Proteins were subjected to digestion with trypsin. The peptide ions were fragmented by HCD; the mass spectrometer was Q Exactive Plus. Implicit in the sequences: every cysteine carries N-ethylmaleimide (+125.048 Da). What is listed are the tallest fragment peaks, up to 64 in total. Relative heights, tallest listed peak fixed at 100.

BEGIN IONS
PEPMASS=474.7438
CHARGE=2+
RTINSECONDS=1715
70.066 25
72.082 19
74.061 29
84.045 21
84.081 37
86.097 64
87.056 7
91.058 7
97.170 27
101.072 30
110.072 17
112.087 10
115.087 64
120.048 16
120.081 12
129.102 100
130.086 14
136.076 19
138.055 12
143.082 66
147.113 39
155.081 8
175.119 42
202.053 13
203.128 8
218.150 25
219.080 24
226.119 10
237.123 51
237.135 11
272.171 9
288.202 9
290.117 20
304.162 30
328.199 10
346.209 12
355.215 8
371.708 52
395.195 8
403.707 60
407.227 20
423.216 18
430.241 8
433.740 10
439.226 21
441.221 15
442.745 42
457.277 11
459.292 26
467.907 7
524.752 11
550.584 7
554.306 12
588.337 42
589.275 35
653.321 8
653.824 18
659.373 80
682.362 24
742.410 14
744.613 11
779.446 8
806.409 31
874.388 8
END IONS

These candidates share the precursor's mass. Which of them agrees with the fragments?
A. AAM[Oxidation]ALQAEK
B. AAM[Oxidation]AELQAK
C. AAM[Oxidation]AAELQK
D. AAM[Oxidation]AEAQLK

B fits best. Matches (b and y ions) = 8 for A, 11 for B, 8 for C and 9 for D.

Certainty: 99%
Assigned peaks:
  147.113 y1
  218.150 y2
  346.209 y3
  459.292 y4
  588.337 y5
  659.373 y6
  806.409 y7
  403.707 y7(2+)
  439.226 y8(2+)
  143.082 b2
  290.117 b3
  129.102 y1-H2O
  130.086 y1-NH3
  328.199 y3-H2O
  742.410 y7-CH4SO
  371.708 y7-CH4SO(2+)
  395.195 y7-NH3(2+)
  407.227 y8-CH4SO(2+)
  226.119 b3-CH4SO
  115.087 a2
  442.745 prec-CH4SO(2+)
  84.045 imm E-H2O
  84.081 imm K-NH3
  86.097 imm L/I
  101.072 imm Q